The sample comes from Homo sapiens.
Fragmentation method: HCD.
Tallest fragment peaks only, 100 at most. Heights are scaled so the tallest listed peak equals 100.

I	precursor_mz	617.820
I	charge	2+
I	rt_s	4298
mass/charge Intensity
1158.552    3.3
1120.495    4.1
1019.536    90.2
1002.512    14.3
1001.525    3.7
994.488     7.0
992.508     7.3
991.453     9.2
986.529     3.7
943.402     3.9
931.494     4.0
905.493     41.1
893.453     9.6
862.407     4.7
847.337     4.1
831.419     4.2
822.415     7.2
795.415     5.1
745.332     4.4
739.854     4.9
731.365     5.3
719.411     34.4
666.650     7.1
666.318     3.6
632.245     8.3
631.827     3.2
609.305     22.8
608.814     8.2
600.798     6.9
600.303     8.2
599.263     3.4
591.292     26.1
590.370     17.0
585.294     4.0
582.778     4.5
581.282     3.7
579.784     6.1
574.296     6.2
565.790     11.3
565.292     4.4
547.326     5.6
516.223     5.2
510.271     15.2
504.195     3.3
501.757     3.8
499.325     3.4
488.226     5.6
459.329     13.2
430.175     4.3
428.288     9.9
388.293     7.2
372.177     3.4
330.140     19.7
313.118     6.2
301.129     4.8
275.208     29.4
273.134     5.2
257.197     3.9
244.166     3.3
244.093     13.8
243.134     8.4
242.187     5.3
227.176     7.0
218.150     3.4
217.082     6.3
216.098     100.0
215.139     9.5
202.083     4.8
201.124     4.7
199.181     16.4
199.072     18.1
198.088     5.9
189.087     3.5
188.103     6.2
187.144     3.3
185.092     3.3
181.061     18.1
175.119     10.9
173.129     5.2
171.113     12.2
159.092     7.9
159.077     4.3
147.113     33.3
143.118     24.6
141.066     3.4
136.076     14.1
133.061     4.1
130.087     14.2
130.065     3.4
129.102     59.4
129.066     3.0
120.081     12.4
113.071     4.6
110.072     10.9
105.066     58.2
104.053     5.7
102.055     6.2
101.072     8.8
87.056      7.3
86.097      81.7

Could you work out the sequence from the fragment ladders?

Precursor neutral mass is 1233.625 Da (m/z 617.820, charge state 2+).

y ions: C-terminus first, starting mass water plus a proton (19.018):
y1 147.113: +128.095 = K
y2 275.208: +128.095 = K
y3 388.293: +113.085 = L/I
y4 459.329: +71.036 = A
y5 590.370: +131.041 = M
y6 719.411: +129.041 = E
y7 905.493: +186.082 = W
y8 1019.536: +114.043 = N
MH+ minus the last y ion: 215.10 = perhaps N + T, or Q + S (order unknown)

We read the b series from the N-terminus, starting from a proton (1.007):
b2 216.098: +215.091 = perhaps N + T, or Q + S (order unknown)
b3 330.140: +114.042 = N
b4 516.223: +186.083 = W
b 847.337: +331.114 = an unassigned stretch
From the end of the b ladder to the whole peptide (MH+, less water): 369.29 = an unassigned stretch

These steps get as far as [215.091]NWEMALKK, leaving the gaps open. L stands for leucine or isoleucine, which have the same mass.

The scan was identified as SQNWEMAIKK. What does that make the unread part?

Gap 215.091 -> SQ (215.091)
Calculated mass 1233.618 Da; observed 1233.625 Da.

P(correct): 99%
Fragment annotation: 147.113 y1 | 275.208 y2 | 388.293 y3 | 459.329 y4 | 590.370 y5 | 719.411 y6 | 905.493 y7 | 1019.536 y8 | 510.271 y8 2+ | 574.296 y9 2+ | 216.098 b2 | 330.140 b3 | 516.223 b4 | 847.337 b7 | 129.102 y1-H2O | 130.087 y1-NH3 | 257.197 y2-H2O | 1001.525 y8-H2O | 1002.512 y8-NH3 | 501.757 y8-NH3 2+ | 565.292 y9-H2O 2+ | 565.790 y9-NH3 2+ | 198.088 b2-H2O | 199.072 b2-NH3 | 313.118 b3-NH3 | 943.402 b8-NH3 | 188.103 a2 | 488.226 a4 | 608.814 parent-H2O 2+ | 609.305 parent-NH3 2+ | 242.187 int(IK) | 273.134 int(NW-CO) | 301.129 int(NW) | 430.175 int(NWE) | 86.097 L/I immonium | 87.056 N immonium | 101.072 Q immonium | 102.055 E immonium | 104.053 M immonium | 159.092 W immonium